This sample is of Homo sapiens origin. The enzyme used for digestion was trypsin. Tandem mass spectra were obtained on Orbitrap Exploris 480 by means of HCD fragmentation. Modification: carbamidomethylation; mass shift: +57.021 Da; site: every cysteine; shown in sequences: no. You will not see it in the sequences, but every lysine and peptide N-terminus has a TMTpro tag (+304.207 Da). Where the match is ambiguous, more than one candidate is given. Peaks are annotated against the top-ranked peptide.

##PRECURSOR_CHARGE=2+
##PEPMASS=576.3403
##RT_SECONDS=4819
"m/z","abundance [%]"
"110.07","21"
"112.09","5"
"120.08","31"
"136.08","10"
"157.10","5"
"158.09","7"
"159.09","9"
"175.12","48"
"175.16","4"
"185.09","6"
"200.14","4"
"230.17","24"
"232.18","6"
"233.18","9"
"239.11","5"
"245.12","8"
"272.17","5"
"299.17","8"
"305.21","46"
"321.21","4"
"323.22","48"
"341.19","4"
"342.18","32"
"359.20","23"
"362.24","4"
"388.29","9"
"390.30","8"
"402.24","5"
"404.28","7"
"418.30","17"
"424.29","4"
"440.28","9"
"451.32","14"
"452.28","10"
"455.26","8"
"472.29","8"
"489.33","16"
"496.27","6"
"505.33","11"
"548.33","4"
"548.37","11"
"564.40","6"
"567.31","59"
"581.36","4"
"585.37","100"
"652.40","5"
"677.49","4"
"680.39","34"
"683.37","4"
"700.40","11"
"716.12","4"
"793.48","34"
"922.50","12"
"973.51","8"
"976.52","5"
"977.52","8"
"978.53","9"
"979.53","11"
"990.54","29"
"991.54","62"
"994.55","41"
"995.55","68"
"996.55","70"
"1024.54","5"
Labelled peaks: 175.12 -> y1 +R; 359.20 -> y3 +PS; 472.29 -> y4 +L; 585.37 -> y5 +I; 700.40 -> y6 +D; 452.28 -> b1 +F; 567.31 -> b2 +D; 680.39 -> b3 +I; 793.48 -> b4 +L; 158.09 -> y1-NH3; 245.12 -> y2-NH3; 341.19 -> y3-H2O; 342.18 -> y3-NH3; 455.26 -> y4-NH3; 683.37 -> y6-NH3; 424.29 -> a1; 652.40 -> a3; 112.09 -> imm(R-NH3); 120.08 -> imm(F); 305.21 -> intact tag
Sequence: FDILPSR
Assignment confidence: firm
Other candidates: none close
Chemical formula: C47[13C]7H87N11[15N]2O14 | Calculated monoisotopic mass: 1150.6671 Da | Precursor error: -0.9 ppm | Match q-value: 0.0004 | Source protein: Protein-glutamine gamma-glutamyltransferase E (TGM3, Q08188) | Species: Homo sapiens